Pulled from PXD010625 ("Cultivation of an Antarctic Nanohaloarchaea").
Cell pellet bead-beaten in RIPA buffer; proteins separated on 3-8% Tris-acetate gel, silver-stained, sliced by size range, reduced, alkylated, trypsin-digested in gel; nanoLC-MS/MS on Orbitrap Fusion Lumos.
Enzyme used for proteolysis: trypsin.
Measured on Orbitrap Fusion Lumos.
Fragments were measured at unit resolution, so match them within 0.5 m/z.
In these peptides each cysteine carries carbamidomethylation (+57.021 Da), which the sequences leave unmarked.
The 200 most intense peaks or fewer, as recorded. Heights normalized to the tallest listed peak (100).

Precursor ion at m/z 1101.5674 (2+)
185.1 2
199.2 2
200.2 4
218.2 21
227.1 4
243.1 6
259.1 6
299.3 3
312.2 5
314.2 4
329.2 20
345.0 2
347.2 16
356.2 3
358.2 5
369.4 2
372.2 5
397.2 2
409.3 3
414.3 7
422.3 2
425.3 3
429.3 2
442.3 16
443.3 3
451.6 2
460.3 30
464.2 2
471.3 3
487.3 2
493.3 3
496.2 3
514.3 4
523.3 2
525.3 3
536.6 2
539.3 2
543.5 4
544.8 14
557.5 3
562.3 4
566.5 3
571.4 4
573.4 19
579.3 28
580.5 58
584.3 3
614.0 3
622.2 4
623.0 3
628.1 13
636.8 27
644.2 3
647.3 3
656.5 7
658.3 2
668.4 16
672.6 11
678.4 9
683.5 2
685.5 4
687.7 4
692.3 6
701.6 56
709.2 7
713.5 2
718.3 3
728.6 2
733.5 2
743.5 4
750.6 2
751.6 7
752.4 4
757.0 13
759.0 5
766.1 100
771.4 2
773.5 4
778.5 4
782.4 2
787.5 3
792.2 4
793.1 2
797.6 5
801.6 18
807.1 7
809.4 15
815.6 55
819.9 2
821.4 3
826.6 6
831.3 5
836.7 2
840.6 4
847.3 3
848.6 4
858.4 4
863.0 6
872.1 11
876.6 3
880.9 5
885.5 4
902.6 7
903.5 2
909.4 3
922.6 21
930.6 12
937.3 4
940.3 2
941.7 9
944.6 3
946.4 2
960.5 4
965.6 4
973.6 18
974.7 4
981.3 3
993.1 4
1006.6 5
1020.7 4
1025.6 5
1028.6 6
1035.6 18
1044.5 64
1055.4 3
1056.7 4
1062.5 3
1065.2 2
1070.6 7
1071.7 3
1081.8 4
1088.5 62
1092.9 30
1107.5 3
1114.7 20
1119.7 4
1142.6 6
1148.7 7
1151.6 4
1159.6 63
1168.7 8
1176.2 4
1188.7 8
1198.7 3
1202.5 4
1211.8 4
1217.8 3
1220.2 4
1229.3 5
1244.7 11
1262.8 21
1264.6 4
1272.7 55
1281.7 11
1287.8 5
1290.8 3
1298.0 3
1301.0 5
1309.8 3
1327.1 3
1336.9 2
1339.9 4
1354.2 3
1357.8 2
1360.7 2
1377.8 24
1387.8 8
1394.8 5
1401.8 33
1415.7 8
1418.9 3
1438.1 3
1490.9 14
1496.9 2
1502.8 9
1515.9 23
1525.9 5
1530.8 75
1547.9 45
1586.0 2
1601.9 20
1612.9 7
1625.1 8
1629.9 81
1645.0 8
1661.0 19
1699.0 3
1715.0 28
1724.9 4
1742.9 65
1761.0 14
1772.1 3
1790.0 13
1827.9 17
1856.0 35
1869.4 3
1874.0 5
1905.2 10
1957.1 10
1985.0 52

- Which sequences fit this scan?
  DGRLPEFSADAIEEVILEAK
Estimated confidence: 99%

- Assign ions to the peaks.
  218.2: y2 | 347.2: y3 | 460.3: y4 | 573.4: y5 | 672.6: y6 | 801.6: y7 | 930.6: y8 | 1114.7: y10 | 1387.8: y13 | 1761.0: y16 | 1874.0: y17 | 1044.5: y19++ | 329.2: b3 | 442.3: b4 | 539.3: b5 | 668.4: b6 | 902.6: b8 | 973.6: b9 | 1088.5: b10 | 544.8: b10++ | 1159.6: b11 | 580.5: b11++ | 1272.7: b12 | 636.8: b12++ | 1401.8: b13 | 701.6: b13++ | 1530.8: b14 | 766.1: b14++ | 1629.9: b15 | 1742.9: b16 | 1856.0: b17 | 1985.0: b18 | 200.2: y2-H2O | 1211.8: y11-H2O | 312.2: b3-NH3 | 425.3: b4-NH3 | 885.5: b8-NH3 | 1070.6: b10-H2O | 1142.6: b11-NH3 | 1612.9: b15-NH3 | 1724.9: b16-H2O | 414.3: a4 | 787.5: a7 | 1244.7: a12 | 1502.8: a14 | 815.6: b15++ or b7 | 872.1: b16++ or y16-H2O++ | 1092.9: p-H2O++ | 903.5: b8 iso1 | 974.7: b9 iso1 | 1071.7: b10-H2O iso1

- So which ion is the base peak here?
  That's b14++ at m/z 766.1, in other words the first 14 residues (DGRLPEFSADAIEE), charge 2+.

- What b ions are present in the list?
  b3, b4, b5, b6, b8, b9, b10, b11, b12, b13, b14, b15, b16, b17 and b18.

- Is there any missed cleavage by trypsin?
  The number of missed sites is 1: after R3.

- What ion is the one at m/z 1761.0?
  m/z 1761.0 corresponds to y16, i.e. the last 16 residues (PEFSADAIEEVILEAK), charge 1+.